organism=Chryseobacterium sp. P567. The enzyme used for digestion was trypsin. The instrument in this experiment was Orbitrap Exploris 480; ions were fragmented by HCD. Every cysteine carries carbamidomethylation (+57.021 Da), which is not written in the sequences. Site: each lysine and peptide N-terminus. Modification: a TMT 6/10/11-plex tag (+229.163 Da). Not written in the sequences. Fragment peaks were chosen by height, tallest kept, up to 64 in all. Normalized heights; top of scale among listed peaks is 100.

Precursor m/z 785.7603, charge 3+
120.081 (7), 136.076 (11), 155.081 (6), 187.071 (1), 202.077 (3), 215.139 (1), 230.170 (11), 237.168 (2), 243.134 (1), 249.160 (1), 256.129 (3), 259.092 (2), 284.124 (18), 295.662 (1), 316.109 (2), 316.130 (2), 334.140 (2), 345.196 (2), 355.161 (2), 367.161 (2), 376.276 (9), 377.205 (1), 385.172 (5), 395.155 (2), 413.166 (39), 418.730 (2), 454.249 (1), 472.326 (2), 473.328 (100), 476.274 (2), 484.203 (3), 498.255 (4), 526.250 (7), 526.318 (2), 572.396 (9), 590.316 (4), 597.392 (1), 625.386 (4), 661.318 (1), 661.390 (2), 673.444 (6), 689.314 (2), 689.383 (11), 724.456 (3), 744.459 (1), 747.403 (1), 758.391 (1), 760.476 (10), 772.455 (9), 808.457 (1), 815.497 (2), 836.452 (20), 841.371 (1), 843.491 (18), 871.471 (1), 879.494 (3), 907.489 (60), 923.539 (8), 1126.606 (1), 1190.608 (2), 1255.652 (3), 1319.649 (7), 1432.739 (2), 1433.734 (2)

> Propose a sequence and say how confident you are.
M[Oxidation]VNVFAPGEEIYSTVPK - 0.99

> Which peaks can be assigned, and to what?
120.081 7 immonium F
136.076 11 immonium Y
155.081 6 internal PG
187.071 1 internal GE
202.077 3 ?
215.139 1 internal EI-CO
230.170 11 cleaved tag
237.168 2 y2++
243.134 1 internal EI
249.160 1 ?
256.129 3 ?
259.092 2 internal EE
284.124 18 internal PGE
295.662 1 ?
316.109 2 ?
316.130 2 ?
334.140 2 ?
345.196 2 ?
355.161 2 internal APGE
367.161 2 ?
376.276 9 y1
377.205 1 b1
385.172 5 ?
395.155 2 ?
413.166 39 internal PGEE
418.730 2 ?
454.249 1 ?
472.326 2 ?
473.328 100 y2
476.274 2 b2
484.203 3 ?
498.255 4 ?
526.250 7 internal PGEEI
526.318 2 b3-CH4SO
572.396 9 y3
590.316 4 b3
597.392 1 ?
625.386 4 b4-CH4SO
661.318 1 ?
661.390 2 a4
673.444 6 y4
689.314 2 internal PGEEIY
689.383 11 b4
724.456 3 ?
744.459 1 ?
747.403 1 ?
758.391 1 ?
760.476 10 y5
772.455 9 b5-CH4SO
808.457 1 a5
815.497 2 ?
836.452 20 b5
841.371 1 ?
843.491 18 b6-CH4SO
871.471 1 ?
879.494 3 a6
907.489 60 b6
923.539 8 y6
1126.606 1 b9-CH4SO
1190.608 2 b9
1255.652 3 b10-CH4SO
1319.649 7 b10
1432.739 2 b11
1433.734 2 b11 M+1